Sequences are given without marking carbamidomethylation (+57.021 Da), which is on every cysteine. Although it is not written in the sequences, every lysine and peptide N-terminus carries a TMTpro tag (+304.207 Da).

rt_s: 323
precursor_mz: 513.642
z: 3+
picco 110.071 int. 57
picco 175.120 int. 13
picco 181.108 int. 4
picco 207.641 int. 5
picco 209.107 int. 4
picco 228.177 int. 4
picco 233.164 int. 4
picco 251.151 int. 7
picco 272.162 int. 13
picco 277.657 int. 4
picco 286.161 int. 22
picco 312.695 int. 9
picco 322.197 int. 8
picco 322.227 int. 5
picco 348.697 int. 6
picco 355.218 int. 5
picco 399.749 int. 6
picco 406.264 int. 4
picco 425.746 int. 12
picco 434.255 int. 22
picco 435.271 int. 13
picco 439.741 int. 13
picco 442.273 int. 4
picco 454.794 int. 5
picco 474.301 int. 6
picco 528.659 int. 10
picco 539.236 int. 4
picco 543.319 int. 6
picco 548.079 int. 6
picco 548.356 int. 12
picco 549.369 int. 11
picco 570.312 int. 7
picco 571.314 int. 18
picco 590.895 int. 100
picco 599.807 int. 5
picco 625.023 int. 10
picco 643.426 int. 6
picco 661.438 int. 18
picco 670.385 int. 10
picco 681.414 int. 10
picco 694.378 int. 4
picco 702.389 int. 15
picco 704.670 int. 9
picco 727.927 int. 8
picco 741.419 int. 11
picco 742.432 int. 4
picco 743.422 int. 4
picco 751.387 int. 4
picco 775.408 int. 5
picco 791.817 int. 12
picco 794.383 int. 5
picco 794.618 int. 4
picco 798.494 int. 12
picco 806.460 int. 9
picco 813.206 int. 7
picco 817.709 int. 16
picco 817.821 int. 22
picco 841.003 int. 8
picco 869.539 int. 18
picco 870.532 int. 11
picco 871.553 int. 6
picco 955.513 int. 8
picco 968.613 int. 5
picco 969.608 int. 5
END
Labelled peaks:
175.120	y1 +R
435.271	y3 +FL
548.356	y4 +L
661.438	y5 +L
798.494	y6 +H
399.749	y6^2+
869.539	y7 +A
968.613	y8 +V
434.255	b1 +E
571.314	b2 +H
286.161	b2^2+
670.385	b3 +V
741.419	b4 +A
439.741	b5^2+ +H
406.264	a1
543.319	a2
110.071	H immonium
969.608	y8 isotope
Best hit: EHVAHLLFLR (high)
Mods: only the fixed ones; Molecular formula: C66[13C]7H116N18[15N]2O16; Share of listed intensity explained: 38%; Bonds covered: 8 of 9; From protein: Alpha-1-acid glycoprotein 2 (ORM2, P19652); Location: 114-123; Measured neutral mass: 1537.904 Da; Residues the ladder does not order: F8-L9

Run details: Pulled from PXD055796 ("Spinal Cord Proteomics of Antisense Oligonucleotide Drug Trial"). The sample was obtained from Homo sapiens. Sample conditions: run type: fraction series; material: spinal cord tissue; extract: high-pH reversed-phase peptide fraction; fraction: 25. Protein digestion was performed with trypsin. The mass spectrometer used was Orbitrap Astral, with HCD as the fragmentation method.